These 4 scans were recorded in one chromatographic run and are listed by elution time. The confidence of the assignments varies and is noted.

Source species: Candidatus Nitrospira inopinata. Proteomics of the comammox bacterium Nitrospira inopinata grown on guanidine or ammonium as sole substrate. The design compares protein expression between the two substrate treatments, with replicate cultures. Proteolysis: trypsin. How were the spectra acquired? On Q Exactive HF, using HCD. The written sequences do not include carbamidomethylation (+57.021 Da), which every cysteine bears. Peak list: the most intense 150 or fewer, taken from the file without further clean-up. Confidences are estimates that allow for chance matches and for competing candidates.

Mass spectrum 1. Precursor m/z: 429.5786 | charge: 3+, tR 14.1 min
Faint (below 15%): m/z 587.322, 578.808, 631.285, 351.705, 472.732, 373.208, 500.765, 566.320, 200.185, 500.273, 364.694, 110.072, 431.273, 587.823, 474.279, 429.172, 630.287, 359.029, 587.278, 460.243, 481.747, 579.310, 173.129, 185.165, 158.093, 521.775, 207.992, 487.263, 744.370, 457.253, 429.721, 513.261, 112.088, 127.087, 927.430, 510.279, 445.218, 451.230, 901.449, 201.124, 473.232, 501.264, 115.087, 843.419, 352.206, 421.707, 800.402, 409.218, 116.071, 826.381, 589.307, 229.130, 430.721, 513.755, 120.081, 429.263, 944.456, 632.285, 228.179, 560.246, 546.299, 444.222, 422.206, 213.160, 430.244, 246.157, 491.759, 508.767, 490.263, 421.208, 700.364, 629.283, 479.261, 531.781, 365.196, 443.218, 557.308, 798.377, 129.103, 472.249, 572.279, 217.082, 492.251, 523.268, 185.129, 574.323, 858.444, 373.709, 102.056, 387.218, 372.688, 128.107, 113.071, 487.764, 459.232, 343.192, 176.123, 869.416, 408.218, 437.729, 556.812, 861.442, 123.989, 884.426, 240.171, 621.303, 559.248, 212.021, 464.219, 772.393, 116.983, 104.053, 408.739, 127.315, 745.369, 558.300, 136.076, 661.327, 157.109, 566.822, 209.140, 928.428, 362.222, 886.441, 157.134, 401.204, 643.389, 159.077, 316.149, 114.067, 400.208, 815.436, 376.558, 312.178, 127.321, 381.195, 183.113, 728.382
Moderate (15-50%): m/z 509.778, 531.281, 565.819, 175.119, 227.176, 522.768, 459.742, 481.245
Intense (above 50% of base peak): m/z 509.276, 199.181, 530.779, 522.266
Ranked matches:
- LIVTDRDGK(+43.01)AR (prob. 85%)
Modified residues: carbamylation on K9
Annotation: {"112.088": "imm R-NH3", "157.109": "y1-H2O", "158.093": "y1-NH3", "173.129": "internal-VT-CO", "175.119": "y1", "176.123": "y1 M+1", "183.113": "internal-VT-H2O", "185.165": "internal-IV-CO", "199.181": "a2", "200.185": "a2 M+1", "201.124": "internal-VT", "213.160": "internal-IV", "217.082": "internal-TD", "227.176": "b2", "228.179": "b2 M+1", "229.130": "y2-NH3", "246.157": "y2", "316.149": "internal-VTD", "364.694": "y6-NH3++", "365.196": "y6-NH3++ M+1", "373.208": "y6++", "373.709": "y6++ M+1", "457.253": "y4-NH3", "472.249": "internal-VTDR", "472.732": "y8-NH3++", "473.232": "y8-NH3++ M+1", "474.279": "y4", "481.245": "y8++", "481.747": "y8++ M+1", "521.775": "y9-H2O++", "522.266": "y9-NH3++", "522.768": "y9-NH3++ M+1", "523.268": "y9-NH3++ M+2", "530.779": "y9++", "531.281": "y9++ M+1", "531.781": "y9++ M+2", "556.812": "b10++", "572.279": "y5-NH3", "578.808": "y10-NH3++", "579.310": "y10-NH3++ M+1", "587.322": "y10++", "587.823": "y10++ M+1", "589.307": "y5", "728.382": "y6-NH3", "944.456": "y8-NH3"}

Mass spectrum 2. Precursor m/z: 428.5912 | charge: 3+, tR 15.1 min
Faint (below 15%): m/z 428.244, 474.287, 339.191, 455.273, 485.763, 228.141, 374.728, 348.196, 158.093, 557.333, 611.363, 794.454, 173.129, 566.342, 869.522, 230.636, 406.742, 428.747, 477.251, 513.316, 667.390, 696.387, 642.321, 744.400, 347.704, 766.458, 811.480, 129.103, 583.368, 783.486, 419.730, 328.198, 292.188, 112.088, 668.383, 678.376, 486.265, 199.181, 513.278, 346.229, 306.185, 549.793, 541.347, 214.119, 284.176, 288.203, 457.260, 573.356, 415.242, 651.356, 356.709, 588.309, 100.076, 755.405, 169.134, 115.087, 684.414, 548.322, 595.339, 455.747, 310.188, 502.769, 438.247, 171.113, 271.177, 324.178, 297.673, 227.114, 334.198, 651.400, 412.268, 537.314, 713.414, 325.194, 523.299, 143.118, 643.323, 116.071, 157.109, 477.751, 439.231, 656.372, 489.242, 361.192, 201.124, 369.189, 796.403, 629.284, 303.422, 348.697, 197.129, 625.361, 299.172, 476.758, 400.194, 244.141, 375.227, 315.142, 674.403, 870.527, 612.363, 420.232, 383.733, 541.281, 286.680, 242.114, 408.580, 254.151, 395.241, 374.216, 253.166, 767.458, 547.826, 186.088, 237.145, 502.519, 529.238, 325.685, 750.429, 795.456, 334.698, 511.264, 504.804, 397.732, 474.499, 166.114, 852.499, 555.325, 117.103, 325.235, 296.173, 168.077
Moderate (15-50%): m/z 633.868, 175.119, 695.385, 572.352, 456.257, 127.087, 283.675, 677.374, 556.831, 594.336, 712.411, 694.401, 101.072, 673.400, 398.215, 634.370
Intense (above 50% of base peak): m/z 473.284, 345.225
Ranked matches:
- K(+43.01)SRPVTVQGLR (prob. 65%)
- (+43.01)-KSRPVTVQGLR (prob. 25%)
Annotation (best match): {"101.072": "imm Q", "112.088": "imm R-NH3", "143.118": "internal-GL-CO", "157.109": "y1-H2O", "158.093": "y1-NH3", "169.134": "internal-PV-CO", "171.113": "internal-GL", "173.129": "internal-VT-CO", "175.119": "y1", "186.088": "internal-QG", "197.129": "internal-PV", "201.124": "internal-VT", "237.145": "y4++", "242.114": "b2-NH3", "244.141": "internal-SR", "271.177": "y2-NH3", "286.680": "y5++", "288.203": "y2", "297.673": "b5-NH3++", "299.172": "internal-QGL", "306.185": "b5++", "328.198": "y3-NH3", "345.225": "y3", "346.229": "y3 M+1", "347.704": "b6-H2O++", "348.196": "b6-NH3++", "348.697": "b6-NH3++ M+1", "356.709": "b6++", "397.732": "b7-NH3++", "398.215": "b3-NH3", "415.242": "b3", "455.273": "y4-H2O", "456.257": "y4-NH3", "457.260": "y4-NH3 M+1", "473.284": "y4", "474.287": "y4 M+1", "504.804": "y9-NH3++", "513.316": "y9++", "547.826": "y10-H2O++", "548.322": "y10-NH3++", "555.325": "b10++", "556.831": "y10++", "557.333": "y10++ M+1", "572.352": "y5", "573.356": "y5 M+1", "583.368": "a5", "594.336": "b5-NH3", "595.339": "b5-NH3 M+1", "611.363": "b5", "612.363": "b5 M+1", "656.372": "y6-NH3", "673.400": "y6", "674.403": "y6 M+1", "684.414": "a6", "694.401": "b6-H2O", "695.385": "b6-NH3", "696.387": "b6-NH3 M+1", "712.411": "b6", "713.414": "b6 M+1", "783.486": "a7", "794.454": "b7-NH3", "795.456": "b7-NH3 M+1", "811.480": "b7", "852.499": "y8-NH3", "869.522": "y8", "870.527": "y8 M+1"}

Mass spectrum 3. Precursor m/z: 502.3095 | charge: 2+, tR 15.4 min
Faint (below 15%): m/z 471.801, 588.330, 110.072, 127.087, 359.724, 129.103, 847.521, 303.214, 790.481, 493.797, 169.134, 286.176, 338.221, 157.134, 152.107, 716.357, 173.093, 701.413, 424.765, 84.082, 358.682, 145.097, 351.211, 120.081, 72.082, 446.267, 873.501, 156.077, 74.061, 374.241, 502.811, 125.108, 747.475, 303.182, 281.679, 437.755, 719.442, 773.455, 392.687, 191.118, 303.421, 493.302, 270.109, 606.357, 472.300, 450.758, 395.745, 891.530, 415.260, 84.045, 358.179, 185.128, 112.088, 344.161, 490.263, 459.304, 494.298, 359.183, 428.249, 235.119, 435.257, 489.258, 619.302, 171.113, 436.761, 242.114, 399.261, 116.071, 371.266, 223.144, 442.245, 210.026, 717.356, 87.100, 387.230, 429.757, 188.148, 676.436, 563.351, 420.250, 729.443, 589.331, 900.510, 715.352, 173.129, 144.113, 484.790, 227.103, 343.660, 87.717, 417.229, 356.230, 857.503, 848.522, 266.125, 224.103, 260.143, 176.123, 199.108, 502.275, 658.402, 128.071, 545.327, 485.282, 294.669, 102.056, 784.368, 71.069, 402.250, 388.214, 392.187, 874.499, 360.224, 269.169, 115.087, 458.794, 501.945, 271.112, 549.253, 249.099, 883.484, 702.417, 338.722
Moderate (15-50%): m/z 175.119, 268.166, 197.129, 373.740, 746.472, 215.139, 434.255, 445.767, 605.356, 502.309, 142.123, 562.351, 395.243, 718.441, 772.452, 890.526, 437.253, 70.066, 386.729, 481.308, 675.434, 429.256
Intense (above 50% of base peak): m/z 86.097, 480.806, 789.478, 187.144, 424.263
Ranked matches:
- LTALK(+43.01)MKR (prob. 90%)
Modified residues: carbamylation on K5
Annotation: {"74.061": "imm T", "84.082": "imm K-NH3", "86.097": "imm L/I", "87.100": "imm L/I M+1", "112.088": "imm R-NH3", "145.097": "internal-TA-CO", "157.134": "internal-AL-CO", "173.093": "internal-TA", "175.119": "y1", "176.123": "y1 M+1", "185.128": "internal-AL", "187.144": "a2", "188.148": "a2 M+1", "197.129": "b2-H2O", "215.139": "b2", "260.143": "internal-MK", "268.166": "b3-H2O", "269.169": "b3-H2O M+1", "286.176": "b3", "294.669": "y4-NH3++", "303.182": "y4++", "303.214": "y2", "356.230": "internal-ALK(+43.01)", "359.724": "y5++", "360.224": "y5++ M+1", "371.266": "a4", "386.729": "y6-NH3++", "387.230": "y6-NH3++ M+1", "395.243": "y6++", "395.745": "y6++ M+1", "399.261": "b4", "417.229": "y3-NH3", "434.255": "y3", "435.257": "y3 M+1", "436.761": "y7-H2O++", "437.253": "y7-NH3++", "437.755": "y7-NH3++ M+1", "445.767": "y7++", "446.267": "y7++ M+1", "493.302": "precursor-H2O++", "493.797": "precursor-NH3++", "494.298": "precursor-NH3++ M+1", "502.309": "precursor++", "502.811": "precursor++ M+1", "588.330": "y4-NH3", "589.331": "y4-NH3 M+1", "605.356": "y4", "606.357": "y4 M+1", "718.441": "y5", "719.442": "y5 M+1", "772.452": "y6-NH3", "773.455": "y6-NH3 M+1", "789.478": "y6", "790.481": "y6 M+1", "873.501": "y7-NH3", "874.499": "y7-NH3 M+1", "890.526": "y7", "891.530": "y7 M+1"}

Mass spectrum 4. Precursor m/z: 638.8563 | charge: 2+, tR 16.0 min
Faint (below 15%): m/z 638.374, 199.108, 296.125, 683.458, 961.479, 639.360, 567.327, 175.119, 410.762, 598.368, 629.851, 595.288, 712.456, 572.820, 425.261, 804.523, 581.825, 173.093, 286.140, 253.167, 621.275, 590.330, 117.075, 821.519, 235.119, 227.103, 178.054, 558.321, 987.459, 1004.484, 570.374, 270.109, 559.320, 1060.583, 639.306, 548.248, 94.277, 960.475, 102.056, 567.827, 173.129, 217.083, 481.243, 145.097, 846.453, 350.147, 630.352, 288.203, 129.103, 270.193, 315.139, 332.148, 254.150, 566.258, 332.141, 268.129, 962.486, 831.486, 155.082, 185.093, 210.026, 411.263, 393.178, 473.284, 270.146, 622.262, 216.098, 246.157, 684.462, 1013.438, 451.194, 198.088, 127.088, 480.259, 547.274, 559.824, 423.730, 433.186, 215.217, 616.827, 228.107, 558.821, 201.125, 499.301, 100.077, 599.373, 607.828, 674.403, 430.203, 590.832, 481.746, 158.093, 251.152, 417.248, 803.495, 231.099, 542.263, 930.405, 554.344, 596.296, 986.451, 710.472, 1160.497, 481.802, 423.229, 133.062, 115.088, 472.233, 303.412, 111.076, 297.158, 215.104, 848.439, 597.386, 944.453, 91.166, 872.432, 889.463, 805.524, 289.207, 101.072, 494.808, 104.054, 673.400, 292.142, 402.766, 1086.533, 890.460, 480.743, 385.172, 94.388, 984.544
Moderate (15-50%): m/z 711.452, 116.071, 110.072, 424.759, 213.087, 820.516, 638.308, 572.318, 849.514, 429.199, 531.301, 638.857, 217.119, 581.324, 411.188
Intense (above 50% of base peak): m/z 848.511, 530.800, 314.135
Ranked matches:
- IRQTVIHPDTP (prob. 99%)
Modified residues: none
Annotation: {"101.072": "imm Q", "110.072": "imm H", "111.076": "imm H M+1", "116.071": "y1", "117.075": "y1 M+1", "173.129": "internal-TV-CO", "185.093": "internal-PD-CO", "199.108": "y2-H2O", "201.125": "internal-TV", "213.087": "internal-PD", "217.083": "internal-DT", "217.119": "y2", "235.119": "internal-HP", "251.152": "internal-IH", "253.167": "b2-NH3", "270.193": "b2", "314.135": "y3-H2O", "315.139": "y3-H2O M+1", "332.148": "y3", "350.147": "internal-HPD", "411.188": "y4-H2O", "424.759": "b7++", "425.261": "b7++ M+1", "429.199": "y4", "430.203": "y4 M+1", "451.194": "internal-HPDT", "473.284": "b8++", "499.301": "b4", "530.800": "b9++", "531.301": "b9++ M+1", "548.248": "y5-H2O", "566.258": "y5", "570.374": "a5", "572.318": "b10-H2O++", "572.820": "b10-H2O++ M+1", "581.324": "b10++", "581.825": "b10++ M+1", "598.368": "b5", "599.373": "b5 M+1", "629.851": "precursor-H2O++", "630.352": "precursor-H2O++ M+1", "638.857": "precursor++", "639.360": "precursor++ M+1", "683.458": "a6", "684.462": "a6 M+1", "711.452": "b6", "712.456": "b6 M+1", "820.516": "a7", "821.519": "a7 M+1", "831.486": "b7-NH3", "848.511": "b7", "849.514": "b7 M+1", "1060.583": "b9"}